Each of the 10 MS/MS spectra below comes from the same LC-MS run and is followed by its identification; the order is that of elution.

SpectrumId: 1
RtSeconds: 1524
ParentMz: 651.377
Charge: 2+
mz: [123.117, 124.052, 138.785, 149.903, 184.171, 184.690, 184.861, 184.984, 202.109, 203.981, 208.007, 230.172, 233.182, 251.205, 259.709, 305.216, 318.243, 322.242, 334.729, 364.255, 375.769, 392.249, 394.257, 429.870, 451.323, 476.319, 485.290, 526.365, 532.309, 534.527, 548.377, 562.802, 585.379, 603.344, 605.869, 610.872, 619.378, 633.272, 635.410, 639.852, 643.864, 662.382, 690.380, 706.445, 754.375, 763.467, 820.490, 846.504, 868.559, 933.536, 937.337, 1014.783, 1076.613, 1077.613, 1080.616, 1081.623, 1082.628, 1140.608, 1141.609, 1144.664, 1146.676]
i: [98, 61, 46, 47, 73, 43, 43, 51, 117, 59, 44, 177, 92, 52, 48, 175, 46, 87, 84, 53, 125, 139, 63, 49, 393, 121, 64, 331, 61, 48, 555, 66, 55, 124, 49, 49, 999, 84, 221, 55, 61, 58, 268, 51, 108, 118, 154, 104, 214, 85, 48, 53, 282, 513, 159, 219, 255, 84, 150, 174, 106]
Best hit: [+304.2071]-SM[+15.9949]GASPK[+304.2071]
Probability correct: 0.99
Share of listed intensity explained: 40%
Observed mass: 1300.739 Da
Order not fixed by the main ion series: none
Annotation: 305.216 [cleaved tag]; 364.255 [a1]; 392.249 [b1]; 451.323 [y1]; 532.309 [b3-CH4SO]; 548.377 [y2]; 603.344 [b4-CH4SO]; 619.378 [precursor-CH4SO++]; 635.410 [y3]; 690.380 [b5-CH4SO]; 706.445 [y4]; 754.375 [b5]; 763.467 [y5]; 846.504 [y6-CH4SO]

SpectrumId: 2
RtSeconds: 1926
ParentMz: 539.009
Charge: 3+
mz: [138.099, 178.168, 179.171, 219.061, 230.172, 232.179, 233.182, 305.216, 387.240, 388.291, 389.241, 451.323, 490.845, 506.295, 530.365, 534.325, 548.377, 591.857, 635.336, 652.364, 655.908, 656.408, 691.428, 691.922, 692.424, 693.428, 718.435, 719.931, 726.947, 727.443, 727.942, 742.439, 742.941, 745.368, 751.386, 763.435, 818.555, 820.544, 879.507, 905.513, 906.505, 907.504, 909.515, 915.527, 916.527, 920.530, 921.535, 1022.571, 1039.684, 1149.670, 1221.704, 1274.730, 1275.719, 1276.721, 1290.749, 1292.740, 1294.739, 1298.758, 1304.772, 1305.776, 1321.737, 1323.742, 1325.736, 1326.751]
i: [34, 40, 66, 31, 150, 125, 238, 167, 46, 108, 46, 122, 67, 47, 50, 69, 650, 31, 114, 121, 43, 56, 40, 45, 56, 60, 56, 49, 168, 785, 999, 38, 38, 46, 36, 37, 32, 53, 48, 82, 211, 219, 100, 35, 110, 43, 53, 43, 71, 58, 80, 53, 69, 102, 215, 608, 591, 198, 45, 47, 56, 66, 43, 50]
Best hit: [+304.2071]-GGSEK[+304.2071]PK[+304.2071]
Probability correct: 0.90
Share of listed intensity explained: 16%
Observed mass: 1614.005 Da
Order not fixed by the main ion series: G1-S3
Annotation: 305.216 [cleaved tag]; 451.323 [y1]; 490.845 [y3++]; 506.295 [b3]; 530.365 [y2-H2O]; 534.325 [b5++]; 548.377 [y2]; 635.336 [b4]

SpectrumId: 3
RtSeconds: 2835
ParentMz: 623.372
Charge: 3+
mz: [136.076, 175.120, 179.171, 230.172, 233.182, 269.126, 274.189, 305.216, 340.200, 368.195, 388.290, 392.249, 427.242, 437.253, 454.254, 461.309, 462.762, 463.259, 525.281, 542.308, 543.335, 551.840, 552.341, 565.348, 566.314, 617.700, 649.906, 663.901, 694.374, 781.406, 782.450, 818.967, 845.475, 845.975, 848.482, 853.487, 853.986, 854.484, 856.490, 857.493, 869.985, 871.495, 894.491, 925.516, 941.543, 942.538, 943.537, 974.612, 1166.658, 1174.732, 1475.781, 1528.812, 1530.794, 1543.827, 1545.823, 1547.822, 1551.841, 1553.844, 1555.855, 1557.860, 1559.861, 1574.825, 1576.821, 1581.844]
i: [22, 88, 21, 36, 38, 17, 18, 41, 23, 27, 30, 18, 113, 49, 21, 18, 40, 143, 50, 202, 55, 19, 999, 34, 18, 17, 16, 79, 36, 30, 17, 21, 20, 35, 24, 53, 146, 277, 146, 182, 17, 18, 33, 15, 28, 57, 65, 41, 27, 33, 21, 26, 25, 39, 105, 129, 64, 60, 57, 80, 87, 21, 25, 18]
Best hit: [+304.2071]-SSSQSIK[+304.2071]PGNVR
Probability correct: 0.99
Share of listed intensity explained: 19%
Observed mass: 1867.094 Da
Order not fixed by the main ion series: P8-N10
Annotation: 175.120 [y1]; 274.189 [y2]; 305.216 [cleaved tag]; 392.249 [b1]; 427.242 [y4-H2O]; 525.281 [y5-NH3]; 542.308 [y5]; 566.314 [b3]; 617.700 [precursor-NH3+++]; 663.901 [b7++]; 694.374 [b4]; 781.406 [b5]; 894.491 [b6]; 974.612 [y6]; 1174.732 [y8]

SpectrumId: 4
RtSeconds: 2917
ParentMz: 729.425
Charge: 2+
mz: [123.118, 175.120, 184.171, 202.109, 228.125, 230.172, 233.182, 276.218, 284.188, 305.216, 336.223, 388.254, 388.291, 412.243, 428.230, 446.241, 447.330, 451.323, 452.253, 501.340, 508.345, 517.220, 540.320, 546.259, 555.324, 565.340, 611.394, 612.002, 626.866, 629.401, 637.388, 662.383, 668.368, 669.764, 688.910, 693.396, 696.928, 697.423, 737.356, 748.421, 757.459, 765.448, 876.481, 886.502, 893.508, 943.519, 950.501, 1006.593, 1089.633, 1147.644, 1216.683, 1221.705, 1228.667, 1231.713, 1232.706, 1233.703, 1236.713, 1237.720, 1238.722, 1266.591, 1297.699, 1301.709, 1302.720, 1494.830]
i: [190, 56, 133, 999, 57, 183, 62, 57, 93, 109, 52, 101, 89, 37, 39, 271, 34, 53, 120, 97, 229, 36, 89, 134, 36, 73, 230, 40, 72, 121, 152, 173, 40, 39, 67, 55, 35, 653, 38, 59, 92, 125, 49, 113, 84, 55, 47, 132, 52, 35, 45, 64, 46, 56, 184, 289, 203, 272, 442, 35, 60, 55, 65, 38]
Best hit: [+304.2071]-M[+15.9949]LQQEGK[+304.2071]
Probability correct: 0.99
Share of listed intensity explained: 31%
Observed mass: 1456.835 Da
Order not fixed by the main ion series: none
Annotation: 305.216 [cleaved tag]; 451.323 [y1]; 452.253 [b1]; 501.340 [b2-CH4SO]; 508.345 [y2]; 565.340 [b2]; 629.401 [b3-CH4SO]; 637.388 [y3]; 693.396 [b3]; 697.423 [precursor-CH4SO++]; 748.421 [y4-NH3]; 757.459 [b4-CH4SO]; 765.448 [y4]; 876.481 [y5-NH3]; 886.502 [b5-CH4SO]; 893.508 [y5]; 943.519 [b6-CH4SO]; 950.501 [b5]; 1006.593 [y6]

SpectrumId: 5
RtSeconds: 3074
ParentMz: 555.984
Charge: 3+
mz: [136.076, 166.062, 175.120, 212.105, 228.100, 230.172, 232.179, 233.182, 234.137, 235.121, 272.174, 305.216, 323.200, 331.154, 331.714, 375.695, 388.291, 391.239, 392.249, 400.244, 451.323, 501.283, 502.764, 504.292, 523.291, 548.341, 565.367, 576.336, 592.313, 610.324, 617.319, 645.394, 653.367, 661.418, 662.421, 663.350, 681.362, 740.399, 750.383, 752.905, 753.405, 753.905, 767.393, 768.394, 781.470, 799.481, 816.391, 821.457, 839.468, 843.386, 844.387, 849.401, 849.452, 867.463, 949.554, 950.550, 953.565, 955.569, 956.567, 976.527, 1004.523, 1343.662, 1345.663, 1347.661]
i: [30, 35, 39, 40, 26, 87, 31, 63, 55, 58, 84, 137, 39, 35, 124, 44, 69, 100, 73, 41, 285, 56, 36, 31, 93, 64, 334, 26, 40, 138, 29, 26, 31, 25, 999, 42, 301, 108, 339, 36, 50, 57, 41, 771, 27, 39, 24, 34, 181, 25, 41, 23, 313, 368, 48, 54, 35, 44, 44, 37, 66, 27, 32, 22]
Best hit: [+304.2071]-SMSASVHPNK[+304.2071]
Probability correct: 0.99
Share of listed intensity explained: 77%
Observed mass: 1664.930 Da
Order not fixed by the main ion series: none
Annotation: 212.105 [int(PN)]; 235.121 [int(HP)]; 305.216 [cleaved tag]; 323.200 [y3-NH3++]; 331.714 [y3++]; 392.249 [b1]; 400.244 [y4++]; 451.323 [y1]; 502.764 [b7++]; 523.291 [b2]; 548.341 [y2-NH3]; 565.367 [y2]; 592.313 [b3-H2O]; 610.324 [b3]; 645.394 [y3-NH3]; 653.367 [a4]; 662.421 [y3]; 663.350 [b4-H2O]; 681.362 [b4]; 740.399 [a5]; 750.383 [b5-H2O]; 768.394 [b5]; 781.470 [y4-H2O]; 799.481 [y4]; 839.468 [a6]; 849.452 [b6-H2O]; 867.463 [b6]; 976.527 [a7]; 1004.523 [b7]

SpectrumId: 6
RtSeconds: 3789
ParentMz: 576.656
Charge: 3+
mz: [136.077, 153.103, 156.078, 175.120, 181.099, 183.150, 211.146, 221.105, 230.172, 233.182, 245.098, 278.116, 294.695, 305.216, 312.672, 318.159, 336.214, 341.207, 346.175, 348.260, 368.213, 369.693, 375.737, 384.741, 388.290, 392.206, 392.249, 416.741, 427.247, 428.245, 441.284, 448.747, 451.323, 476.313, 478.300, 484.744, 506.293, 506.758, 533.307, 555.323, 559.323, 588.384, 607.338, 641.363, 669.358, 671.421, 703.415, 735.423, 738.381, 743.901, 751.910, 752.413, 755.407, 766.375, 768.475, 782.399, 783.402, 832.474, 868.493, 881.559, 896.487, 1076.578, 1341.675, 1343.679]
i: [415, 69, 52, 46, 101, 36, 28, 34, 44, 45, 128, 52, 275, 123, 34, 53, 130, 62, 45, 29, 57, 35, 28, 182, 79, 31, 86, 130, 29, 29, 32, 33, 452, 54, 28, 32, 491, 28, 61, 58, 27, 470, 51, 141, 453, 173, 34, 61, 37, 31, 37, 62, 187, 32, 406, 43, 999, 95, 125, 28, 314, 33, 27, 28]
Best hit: [+304.2071]-SNYNLPM[+15.9949]HK[+304.2071]
Probability correct: 0.99
Share of listed intensity explained: 81%
Observed mass: 1726.946 Da
Order not fixed by the main ion series: none
Annotation: 136.077 [imm. Y]; 183.150 [int(LP-CO)]; 211.146 [int(LP)]; 245.098 [int(PM[+15.9949])]; 278.116 [int(NY)]; 294.695 [y2++]; 305.216 [cleaved tag]; 336.214 [y3-CH4SO++]; 368.213 [y3++]; 384.741 [y4-CH4SO++]; 392.249 [b1]; 416.741 [y4++]; 451.323 [y1]; 478.300 [a2]; 506.293 [b2]; 555.323 [precursor-CH4SO+++]; 588.384 [y2]; 641.363 [a3]; 669.358 [b3]; 671.421 [y3-CH4SO]; 735.423 [y3]; 755.407 [a4]; 766.375 [b4-NH3]; 768.475 [y4-CH4SO]; 783.402 [b4]; 832.474 [y4]; 868.493 [a5]; 881.559 [y5-CH4SO]; 896.487 [b5]; 1076.578 [b7-CH4SO]

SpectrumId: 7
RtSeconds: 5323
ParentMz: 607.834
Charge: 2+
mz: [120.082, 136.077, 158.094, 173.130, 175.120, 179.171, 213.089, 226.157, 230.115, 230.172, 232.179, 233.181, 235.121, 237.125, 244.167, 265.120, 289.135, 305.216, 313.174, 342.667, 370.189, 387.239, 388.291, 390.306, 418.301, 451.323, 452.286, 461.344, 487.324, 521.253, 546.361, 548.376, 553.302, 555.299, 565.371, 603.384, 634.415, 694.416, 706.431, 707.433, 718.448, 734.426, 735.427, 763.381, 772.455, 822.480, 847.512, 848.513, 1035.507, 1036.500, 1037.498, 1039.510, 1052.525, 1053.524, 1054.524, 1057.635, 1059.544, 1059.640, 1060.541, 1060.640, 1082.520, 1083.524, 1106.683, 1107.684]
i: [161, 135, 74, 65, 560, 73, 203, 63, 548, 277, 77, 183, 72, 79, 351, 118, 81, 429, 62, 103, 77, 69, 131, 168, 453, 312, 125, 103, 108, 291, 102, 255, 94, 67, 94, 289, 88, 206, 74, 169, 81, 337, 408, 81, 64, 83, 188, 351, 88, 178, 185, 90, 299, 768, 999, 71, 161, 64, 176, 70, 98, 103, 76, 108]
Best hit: [+304.2071]-FLEQSMR
Probability correct: 0.90
Share of listed intensity explained: 18%
Observed mass: 1213.653 Da
Order not fixed by the main ion series: S5-M6
Annotation: 120.082 [imm. F]; 158.094 [y1-NH3]; 175.120 [y1]; 289.135 [y2-NH3]; 305.216 [cleaved tag]; 452.286 [b1]; 521.253 [y4]; 565.371 [b2]; 694.416 [b3]; 763.381 [y6]; 822.480 [b4]

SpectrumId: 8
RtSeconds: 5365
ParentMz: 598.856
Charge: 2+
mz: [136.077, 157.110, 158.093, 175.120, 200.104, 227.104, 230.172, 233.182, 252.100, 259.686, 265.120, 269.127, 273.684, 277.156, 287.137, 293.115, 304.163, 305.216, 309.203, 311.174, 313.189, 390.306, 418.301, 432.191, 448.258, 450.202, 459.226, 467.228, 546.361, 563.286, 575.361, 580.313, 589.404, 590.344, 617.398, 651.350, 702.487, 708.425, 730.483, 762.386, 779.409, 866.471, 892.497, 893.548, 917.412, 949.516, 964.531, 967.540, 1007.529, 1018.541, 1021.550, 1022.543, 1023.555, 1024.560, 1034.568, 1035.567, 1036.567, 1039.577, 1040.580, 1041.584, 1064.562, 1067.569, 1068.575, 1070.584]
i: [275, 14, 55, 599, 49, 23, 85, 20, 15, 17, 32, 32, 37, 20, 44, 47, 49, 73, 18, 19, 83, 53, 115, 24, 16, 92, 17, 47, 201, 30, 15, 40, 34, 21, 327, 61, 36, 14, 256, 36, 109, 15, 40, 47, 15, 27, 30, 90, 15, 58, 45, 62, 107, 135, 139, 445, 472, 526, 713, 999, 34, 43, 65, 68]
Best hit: [+304.2071]-LQALYER
Probability correct: 0.99
Share of listed intensity explained: 37%
Observed mass: 1195.697 Da
Order not fixed by the main ion series: none
Annotation: 136.077 [imm. Y]; 157.110 [y1-H2O]; 158.093 [y1-NH3]; 175.120 [y1]; 287.137 [y2-NH3]; 304.163 [y2]; 305.216 [cleaved tag]; 313.189 [int(QAL)]; 390.306 [a1]; 418.301 [b1]; 450.202 [y3-NH3]; 467.228 [y3]; 546.361 [b2]; 563.286 [y4-NH3]; 580.313 [y4]; 589.404 [a3]; 590.344 [precursor-NH3++]; 617.398 [b3]; 651.350 [y5]; 702.487 [a4]; 730.483 [b4]; 762.386 [y6-NH3]; 779.409 [y6]; 893.548 [b5]

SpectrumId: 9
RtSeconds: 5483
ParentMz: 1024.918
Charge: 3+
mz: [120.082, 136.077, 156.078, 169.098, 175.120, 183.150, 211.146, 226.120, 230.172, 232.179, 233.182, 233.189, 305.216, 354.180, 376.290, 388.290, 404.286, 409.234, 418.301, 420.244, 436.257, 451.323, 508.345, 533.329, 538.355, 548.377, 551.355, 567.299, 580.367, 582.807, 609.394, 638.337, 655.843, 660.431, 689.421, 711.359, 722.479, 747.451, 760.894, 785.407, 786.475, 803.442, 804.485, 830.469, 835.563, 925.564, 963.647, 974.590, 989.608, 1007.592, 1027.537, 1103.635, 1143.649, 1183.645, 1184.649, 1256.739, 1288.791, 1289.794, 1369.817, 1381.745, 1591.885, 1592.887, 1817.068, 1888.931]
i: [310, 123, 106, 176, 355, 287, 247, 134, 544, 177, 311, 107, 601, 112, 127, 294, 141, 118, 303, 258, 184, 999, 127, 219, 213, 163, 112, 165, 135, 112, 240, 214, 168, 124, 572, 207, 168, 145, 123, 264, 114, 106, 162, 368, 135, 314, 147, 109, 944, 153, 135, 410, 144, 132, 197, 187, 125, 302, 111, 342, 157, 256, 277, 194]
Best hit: [+304.2071]-LLEGSLGEPAPLPLPTPQQPPAGVPHR
Probability correct: 0.90
Share of listed intensity explained: 24%
Observed mass: 3071.732 Da
Order not fixed by the main ion series: L2-E3, G4-S5, L6-G7, P9-L12, P13-L14, P15-T16, P17-Q19, P20-V24, P25-H26
Annotation: 175.120 [y1]; 305.216 [cleaved tag]; 409.234 [y3]; 418.301 [b1]; 660.431 [b3]; 786.475 [b5-H2O]; 804.485 [b5]; 830.469 [y8]; 974.590 [b7]; 1103.635 [b8]; 1183.645 [y11]; 1381.745 [y13]; 1591.885 [y15]; 1592.887 [y15 iso1]

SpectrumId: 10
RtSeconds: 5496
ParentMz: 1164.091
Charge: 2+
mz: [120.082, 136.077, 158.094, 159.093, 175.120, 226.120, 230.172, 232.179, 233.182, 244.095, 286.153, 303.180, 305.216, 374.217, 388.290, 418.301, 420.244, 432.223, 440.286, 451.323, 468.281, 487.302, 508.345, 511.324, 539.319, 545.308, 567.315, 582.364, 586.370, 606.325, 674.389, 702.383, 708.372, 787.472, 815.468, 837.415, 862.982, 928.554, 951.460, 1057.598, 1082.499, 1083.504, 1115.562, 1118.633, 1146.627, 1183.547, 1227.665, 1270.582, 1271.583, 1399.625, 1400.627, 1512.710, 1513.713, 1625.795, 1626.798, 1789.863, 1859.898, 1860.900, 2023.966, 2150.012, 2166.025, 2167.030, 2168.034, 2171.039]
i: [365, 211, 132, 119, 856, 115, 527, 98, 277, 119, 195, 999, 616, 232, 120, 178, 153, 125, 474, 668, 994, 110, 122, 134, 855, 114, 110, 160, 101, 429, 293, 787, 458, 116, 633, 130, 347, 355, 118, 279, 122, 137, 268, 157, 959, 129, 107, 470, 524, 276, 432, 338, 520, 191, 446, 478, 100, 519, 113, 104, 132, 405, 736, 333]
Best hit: [+304.2071]-YAYLLESTMNEYIEQR
Probability correct: 0.99
Share of listed intensity explained: 58%
Observed mass: 2326.167 Da
Order not fixed by the main ion series: none
Annotation: 136.077 [imm. Y]; 158.094 [y1-NH3]; 175.120 [y1]; 244.095 [int(NE)]; 286.153 [y2-NH3]; 303.180 [y2]; 305.216 [cleaved tag]; 432.223 [y3]; 440.286 [a1]; 468.281 [b1]; 511.324 [a2]; 539.319 [b2]; 545.308 [y4]; 674.389 [a3]; 702.383 [b3]; 708.372 [y5]; 787.472 [a4]; 815.468 [b4]; 837.415 [y6]; 928.554 [b5]; 951.460 [y7]; 1057.598 [b6]; 1082.499 [y8]; 1083.504 [y8 iso1]; 1183.547 [y9]; 1227.665 [b8-H2O]; 1270.582 [y10]; 1271.583 [y10 iso1]; 1399.625 [y11]; 1400.627 [y11 iso1]; 1512.710 [y12]; 1513.713 [y12 iso1]; 1625.795 [y13]; 1859.898 [y15]

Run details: The analysed material came from Mus musculus. The sample: run type: fraction series; material: hippocampus; fraction: 1. The digesting enzyme was trypsin. Spectra from Orbitrap Exploris 480, fragmentation method HCD.